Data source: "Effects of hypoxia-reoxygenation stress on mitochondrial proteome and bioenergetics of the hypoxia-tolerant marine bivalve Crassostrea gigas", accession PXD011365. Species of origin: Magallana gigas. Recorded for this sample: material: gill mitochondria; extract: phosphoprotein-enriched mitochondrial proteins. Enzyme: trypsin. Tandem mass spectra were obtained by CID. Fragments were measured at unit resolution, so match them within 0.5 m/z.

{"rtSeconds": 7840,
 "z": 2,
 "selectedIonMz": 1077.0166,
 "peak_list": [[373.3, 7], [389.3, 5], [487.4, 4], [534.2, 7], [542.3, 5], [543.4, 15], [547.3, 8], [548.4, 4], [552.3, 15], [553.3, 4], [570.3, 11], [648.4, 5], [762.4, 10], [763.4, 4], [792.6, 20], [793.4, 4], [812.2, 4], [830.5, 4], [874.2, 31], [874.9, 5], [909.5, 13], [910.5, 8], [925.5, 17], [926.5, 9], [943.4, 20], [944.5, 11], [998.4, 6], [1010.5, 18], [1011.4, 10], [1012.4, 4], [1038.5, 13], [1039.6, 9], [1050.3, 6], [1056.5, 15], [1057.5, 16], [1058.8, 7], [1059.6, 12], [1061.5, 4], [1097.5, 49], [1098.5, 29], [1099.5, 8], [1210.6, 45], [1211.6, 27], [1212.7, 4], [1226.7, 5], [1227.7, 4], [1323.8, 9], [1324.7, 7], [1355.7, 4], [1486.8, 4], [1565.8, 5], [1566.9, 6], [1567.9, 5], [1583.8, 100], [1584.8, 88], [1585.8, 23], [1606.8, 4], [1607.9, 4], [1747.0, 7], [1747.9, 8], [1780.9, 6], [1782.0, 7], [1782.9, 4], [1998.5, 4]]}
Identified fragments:
| m/z | ion |
|---|---|
| 373.3 | y3 |
| 547.3 | y4 |
| 648.4 | y5 |
| 762.4 | y6 |
| 909.5 | y7 |
| 1010.5 | y8 |
| 1097.5 | y9 |
| 1210.6 | y10 |
| 1323.8 | y11 |
| 1486.8 | y12 |
| 1583.8 | y13 |
| 792.6 | y13^2 |
| 1747.0 | y14 |
| 874.2 | y14^2 |
| 570.3 | b5 |
| 830.5 | b7 |
| 943.4 | b8 |
| 1056.5 | b9 |
| 1606.8 | b14 |
| 1780.9 | b15 |
| 1565.8 | y13-18 |
| 1566.9 | y13-17 |
| 389.3 | b4-18 |
| 552.3 | b5-18 |
| 925.5 | b8-18 |
| 1038.5 | b9-18 |
| 1226.7 | b11-18 |
| 542.3 | a5 |
| 553.3 | b5-18 isotope |
| 763.4 | y6 isotope |
| 910.5 | y7 isotope |
| 926.5 | b8-18 isotope |
| 944.5 | b8 isotope |
| 1011.4 | y8 isotope |
| 1039.6 | b9-18 isotope |
| 1098.5 | y9 isotope |
| 1211.6 | y10 isotope |
| 1227.7 | b11-18 isotope |
| 1324.7 | y11 isotope |
| 1567.9 | y13-17 isotope |
| 1584.8 | y13 isotope |
| 1607.9 | b14 isotope |
| 1747.9 | y14 isotope |
| 1782.0 | b15 isotope |
Matches:
  SATFYPYIISTFNTC[Propionamide]PEK (high, 90%)
Chemical formula: C100H145N21O30S
Monoisotopic mass: 2152.0187 Da
Precursor mass error: -0.0 ppm
Explained intensity: 83%
Bonds covered: 12 of 17